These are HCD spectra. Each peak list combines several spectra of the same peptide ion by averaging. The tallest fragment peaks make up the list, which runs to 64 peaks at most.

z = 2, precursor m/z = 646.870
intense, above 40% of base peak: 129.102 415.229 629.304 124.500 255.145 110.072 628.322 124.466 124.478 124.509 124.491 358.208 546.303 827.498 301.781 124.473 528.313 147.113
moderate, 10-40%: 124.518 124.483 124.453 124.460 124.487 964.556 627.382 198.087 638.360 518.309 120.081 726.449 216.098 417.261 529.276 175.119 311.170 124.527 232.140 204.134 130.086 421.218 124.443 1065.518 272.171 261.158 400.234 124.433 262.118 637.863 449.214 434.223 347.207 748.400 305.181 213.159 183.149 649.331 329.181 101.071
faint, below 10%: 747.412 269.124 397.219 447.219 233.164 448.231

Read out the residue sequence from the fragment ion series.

With m/z 646.870 and charge 2+, the precursor has a neutral mass of 1291.725 Da.

Take water plus a proton (19.018) as the start and read the y series from the C-terminus:
y1 147.113: +128.095 = K
y2 204.134: +57.021 = G
y3 261.158: +57.024 = G
y4 358.208: +97.050 = P
y5 415.229: +57.021 = G
y6 528.313: +113.084 = L/I
y7 627.382: +99.069 = V
y8 726.449: +99.067 = V
y9 827.498: +101.049 = T
y10 964.556: +137.058 = H
Last y ion to MH+: 328.18 = residues left unassigned

b ladder, read from the N-terminal end, beginning with a proton (1.007):
b2 216.098: +215.091 = a gap consistent with N + T, or Q + S
b3 329.181: +113.083 = L/I

Putting the steps together: (215.091 Da)LHTVVLGPGGK. This is not a full sequence. Read L as L or I.

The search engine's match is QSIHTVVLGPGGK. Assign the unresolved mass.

215.091 = QS (calculated 215.091)
The whole peptide comes to 1291.725 Da, against 1291.725 measured.

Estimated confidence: 99%
Peaks accounted for:
147.113 y1
204.134 y2
261.158 y3
358.208 y4
415.229 y5
528.313 y6
627.382 y7
726.449 y8
827.498 y9
964.556 y10
216.098 b2
329.181 b3
129.102 y1-H2O
130.086 y1-NH3
198.087 b2-H2O
311.170 b3-H2O
448.231 b4-H2O
449.214 b4-NH3
649.331 b6-NH3
747.412 b7-H2O
748.400 b7-NH3
101.071 a1
637.863 precursor-H2O++
638.360 precursor-NH3++
269.124 internal GPGG
110.072 imm. H